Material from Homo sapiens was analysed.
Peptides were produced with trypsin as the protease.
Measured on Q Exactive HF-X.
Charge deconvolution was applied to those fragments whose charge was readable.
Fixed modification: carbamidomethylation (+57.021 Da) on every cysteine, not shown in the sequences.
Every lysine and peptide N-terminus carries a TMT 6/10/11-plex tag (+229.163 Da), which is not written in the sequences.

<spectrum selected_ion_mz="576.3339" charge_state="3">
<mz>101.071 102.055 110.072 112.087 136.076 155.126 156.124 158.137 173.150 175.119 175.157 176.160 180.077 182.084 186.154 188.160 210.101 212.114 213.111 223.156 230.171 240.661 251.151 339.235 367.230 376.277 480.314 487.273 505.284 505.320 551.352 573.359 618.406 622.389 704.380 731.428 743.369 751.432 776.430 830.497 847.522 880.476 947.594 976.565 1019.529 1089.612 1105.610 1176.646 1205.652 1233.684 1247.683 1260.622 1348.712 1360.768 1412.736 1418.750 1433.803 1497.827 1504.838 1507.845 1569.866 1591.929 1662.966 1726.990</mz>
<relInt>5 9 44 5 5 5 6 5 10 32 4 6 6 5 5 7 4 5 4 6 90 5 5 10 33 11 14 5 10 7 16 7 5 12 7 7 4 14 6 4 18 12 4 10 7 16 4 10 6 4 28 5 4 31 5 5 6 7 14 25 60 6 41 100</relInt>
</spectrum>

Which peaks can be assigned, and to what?
imm E (102.055), imm H (110.072), imm R-NH3 (112.087), y1 (175.119), tag ion (230.171), b2^2 (240.661), a1 (339.235), b1 (367.230), b2 (480.314), b3 (551.352), b4 (622.389), y4-NH3 (731.428), b5 (751.432), y5-NH3 (830.497), y5 (847.522), b6 (880.476), y6 (976.565), y7 (1105.610), y8 (1176.646), y9 (1247.683), y10 (1360.768), precursor (1726.990)

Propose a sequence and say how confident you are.
HIAAEEVSKER
Probability: 99%

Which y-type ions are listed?
y1, y5, y6, y7, y8, y9 and y10.

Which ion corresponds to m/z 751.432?
Ion: b5. m/z: 751.432. Corresponds to the first 5 residues (HIAAE), charge 1+.

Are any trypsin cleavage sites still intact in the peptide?
Missed sites: 1, after K9.